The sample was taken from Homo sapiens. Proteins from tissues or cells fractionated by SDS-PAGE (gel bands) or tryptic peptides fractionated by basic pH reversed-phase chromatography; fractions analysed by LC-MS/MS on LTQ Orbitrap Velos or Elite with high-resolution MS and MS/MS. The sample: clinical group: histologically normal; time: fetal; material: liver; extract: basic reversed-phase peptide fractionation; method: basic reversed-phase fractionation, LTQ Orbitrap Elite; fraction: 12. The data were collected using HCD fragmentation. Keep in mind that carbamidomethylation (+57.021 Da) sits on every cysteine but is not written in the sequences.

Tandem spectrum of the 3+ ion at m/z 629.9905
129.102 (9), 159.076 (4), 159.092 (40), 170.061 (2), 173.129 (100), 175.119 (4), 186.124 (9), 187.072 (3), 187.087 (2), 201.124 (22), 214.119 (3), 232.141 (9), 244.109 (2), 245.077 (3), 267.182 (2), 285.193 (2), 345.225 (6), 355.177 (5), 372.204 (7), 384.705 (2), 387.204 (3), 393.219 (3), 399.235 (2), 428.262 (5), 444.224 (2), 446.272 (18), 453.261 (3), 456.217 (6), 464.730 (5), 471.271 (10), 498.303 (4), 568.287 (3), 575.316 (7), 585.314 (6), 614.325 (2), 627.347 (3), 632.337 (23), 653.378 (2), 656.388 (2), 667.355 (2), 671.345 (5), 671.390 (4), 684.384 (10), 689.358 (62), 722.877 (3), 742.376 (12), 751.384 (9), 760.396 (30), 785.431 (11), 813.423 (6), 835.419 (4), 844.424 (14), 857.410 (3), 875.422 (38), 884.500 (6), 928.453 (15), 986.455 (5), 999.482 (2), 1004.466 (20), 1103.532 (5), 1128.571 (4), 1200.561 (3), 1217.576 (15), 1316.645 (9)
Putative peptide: SLWGKVNVEDAGGETLGR
Estimated confidence: firm, 99%
PTMs: none
Chemical formula: C81H130N24O28
Monoisotopic mass: 1886.9486 Da
Mass error: +0.5 ppm
Explained intensity: 84%
Residues whose order the peaks leave open: S1-L2
Fragment matches:
m/z 159.076: internal-DA-CO
m/z 159.092: W immonium
m/z 173.129: a2
m/z 175.119: y1
m/z 186.124: internal-GK
m/z 187.072: internal-DA
m/z 201.124: b2
m/z 214.119: internal-VN
m/z 232.141: y2
m/z 244.109: internal-WG
m/z 245.077: internal-ED
m/z 285.193: internal-GKV
m/z 345.225: y3
m/z 372.204: internal-WGK
m/z 384.705: b7-NH3^2
m/z 387.204: b3
m/z 393.219: b7^2
m/z 399.235: internal-GKVN
m/z 428.262: y4-H2O
m/z 444.224: b4
m/z 446.272: y4
m/z 471.271: internal-WGKV
m/z 575.316: y5
m/z 614.325: y6-H2O
m/z 632.337: y6
m/z 653.378: b6-H2O
m/z 671.345: y7-H2O
m/z 671.390: b6
m/z 689.358: y7
m/z 722.877: y14^2
m/z 751.384: y15^2
m/z 760.396: y8
m/z 785.431: b7
m/z 835.419: y16-H2O^2
m/z 844.424: y16^2
m/z 875.422: y9
m/z 884.500: b8
m/z 986.455: y10-H2O
m/z 1004.466: y10
m/z 1103.532: y11
m/z 1128.571: b10
m/z 1200.561: y12-NH3
m/z 1217.576: y12
m/z 1316.645: y13